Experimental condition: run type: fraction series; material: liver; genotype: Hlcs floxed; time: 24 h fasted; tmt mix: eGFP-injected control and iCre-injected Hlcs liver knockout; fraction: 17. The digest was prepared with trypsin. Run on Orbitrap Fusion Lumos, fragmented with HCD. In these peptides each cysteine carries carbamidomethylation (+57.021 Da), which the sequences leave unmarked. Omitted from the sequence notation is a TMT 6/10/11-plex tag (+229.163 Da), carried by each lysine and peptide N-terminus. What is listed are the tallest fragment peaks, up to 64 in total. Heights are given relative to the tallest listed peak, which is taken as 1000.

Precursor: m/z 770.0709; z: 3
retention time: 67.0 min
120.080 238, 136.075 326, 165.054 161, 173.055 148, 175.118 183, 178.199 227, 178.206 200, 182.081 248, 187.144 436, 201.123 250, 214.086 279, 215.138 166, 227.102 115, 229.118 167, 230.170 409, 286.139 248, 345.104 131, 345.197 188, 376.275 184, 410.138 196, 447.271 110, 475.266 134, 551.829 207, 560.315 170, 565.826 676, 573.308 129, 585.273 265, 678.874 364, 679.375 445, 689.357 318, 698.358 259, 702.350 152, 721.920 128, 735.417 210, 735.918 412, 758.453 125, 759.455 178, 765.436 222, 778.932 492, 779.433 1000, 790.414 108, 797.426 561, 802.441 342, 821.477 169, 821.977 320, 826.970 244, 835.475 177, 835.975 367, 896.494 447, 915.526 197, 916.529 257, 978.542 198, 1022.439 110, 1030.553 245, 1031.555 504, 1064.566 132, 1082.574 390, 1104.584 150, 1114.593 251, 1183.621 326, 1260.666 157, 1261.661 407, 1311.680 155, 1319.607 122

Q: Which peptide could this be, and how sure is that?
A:
1) DVEEAKPELSLLGDGDY, confident

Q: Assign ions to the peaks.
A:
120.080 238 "unassigned", 136.075 326 "imm. Y", 165.054 161 "unassigned", 173.055 148 "unassigned", 175.118 183 "unassigned", 178.199 227 "unassigned", 178.206 200 "unassigned", 182.081 248 "y1", 187.144 436 "unassigned", 201.123 250 "unassigned", 214.086 279 "unassigned", 215.138 166 "unassigned", 227.102 115 "unassigned", 229.118 167 "unassigned", 230.170 409 "whole tag", 286.139 248 "unassigned", 345.104 131 "unassigned", 345.197 188 "b1", 376.275 184 "unassigned", 410.138 196 "unassigned", 447.271 110 "unassigned", 475.266 134 "unassigned", 551.829 207 "unassigned", 560.315 170 "unassigned", 565.826 676 "b6(2+)", 573.308 129 "b3", 585.273 265 "unassigned", 678.874 364 "b8(2+)", 679.375 445 "b8(2+) M+1", 689.357 318 "unassigned", 698.358 259 "unassigned", 702.350 152 "b4", 721.920 128 "unassigned", 735.417 210 "b9(2+)", 735.918 412 "unassigned", 758.453 125 "unassigned", 759.455 178 "unassigned", 765.436 222 "unassigned", 778.932 492 "b10(2+)", 779.433 1000 "unassigned", 790.414 108 "unassigned", 797.426 561 "unassigned", 802.441 342 "unassigned", 821.477 169 "unassigned", 821.977 320 "unassigned", 826.970 244 "unassigned", 835.475 177 "b11(2+)", 835.975 367 "unassigned", 896.494 447 "unassigned", 915.526 197 "unassigned", 916.529 257 "unassigned", 978.542 198 "unassigned", 1022.439 110 "unassigned", 1030.553 245 "unassigned", 1031.555 504 "unassigned", 1064.566 132 "unassigned", 1082.574 390 "unassigned", 1104.584 150 "unassigned", 1114.593 251 "unassigned", 1183.621 326 "unassigned", 1260.666 157 "unassigned", 1261.661 407 "unassigned", 1311.680 155 "unassigned", 1319.607 122 "unassigned"

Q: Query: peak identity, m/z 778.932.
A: The ion at m/z 778.932 is b10(2+), corresponding to the first 10 residues (DVEEAKPELS), charge 2+.

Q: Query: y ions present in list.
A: y1.

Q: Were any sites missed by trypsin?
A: Zero.

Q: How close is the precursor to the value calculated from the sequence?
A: Using the theoretical m/z of 770.0702, one obtains an error of +0.9 ppm.